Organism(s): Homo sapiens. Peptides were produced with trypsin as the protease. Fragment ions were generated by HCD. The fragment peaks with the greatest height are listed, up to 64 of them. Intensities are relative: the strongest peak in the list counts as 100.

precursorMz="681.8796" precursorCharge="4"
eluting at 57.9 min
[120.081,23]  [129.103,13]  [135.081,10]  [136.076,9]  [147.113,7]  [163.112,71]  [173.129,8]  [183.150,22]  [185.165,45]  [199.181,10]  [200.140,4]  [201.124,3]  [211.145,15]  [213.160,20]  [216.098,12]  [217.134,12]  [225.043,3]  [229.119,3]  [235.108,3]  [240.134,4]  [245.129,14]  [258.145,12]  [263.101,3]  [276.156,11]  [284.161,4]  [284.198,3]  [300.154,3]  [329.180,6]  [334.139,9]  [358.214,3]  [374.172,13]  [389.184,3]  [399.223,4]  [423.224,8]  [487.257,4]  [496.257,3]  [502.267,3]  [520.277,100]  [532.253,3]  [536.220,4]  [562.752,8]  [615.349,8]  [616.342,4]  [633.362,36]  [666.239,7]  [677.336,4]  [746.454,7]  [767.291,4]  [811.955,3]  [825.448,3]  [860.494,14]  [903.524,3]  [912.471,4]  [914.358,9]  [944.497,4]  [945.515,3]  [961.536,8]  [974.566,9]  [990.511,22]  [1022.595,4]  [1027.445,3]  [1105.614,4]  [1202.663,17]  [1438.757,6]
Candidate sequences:
1) LVADFMAKKFSLDALITNILPFEK (confidence 99%)
Modifications: none
Molecular formula: C129H206N28O34S
Intensity explained: 65%
Bonds covered: 11 of 23
Protein: Alcohol dehydrogenase 1C (ADH1C, P00326)
Protein positions: 332-355
Taxon: Homo sapiens
Stretches of unproven order: L1-V2, F5-M6, A7-I16, N18-I19
Fragment ions: 120.081 immonium F | 129.103 y1-H2O | 147.113 y1 | 173.129 int SL-CO | 183.150 int LP-CO | 185.165 a2 | 200.140 int AK | 201.124 int SL | 211.145 int LP | 213.160 b2 | 216.098 int TN | 217.134 int PF-CO | 229.119 int LD | 235.108 int FS | 245.129 int PF | 258.145 y2-H2O | 263.101 int DF | 276.156 y2 | 284.198 b3 | 300.154 int LDA | 329.180 int ITN | 334.139 int ADF | 358.214 int LPF | 374.172 int PFE | 399.223 b4 | 423.224 y3 | 487.257 int LPFE | 502.267 y4-H2O | 520.277 y4 | 615.349 y5-H2O | 616.342 y5-NH3 | 633.362 y5 | 677.336 b6 | 860.494 y7 | 961.536 y8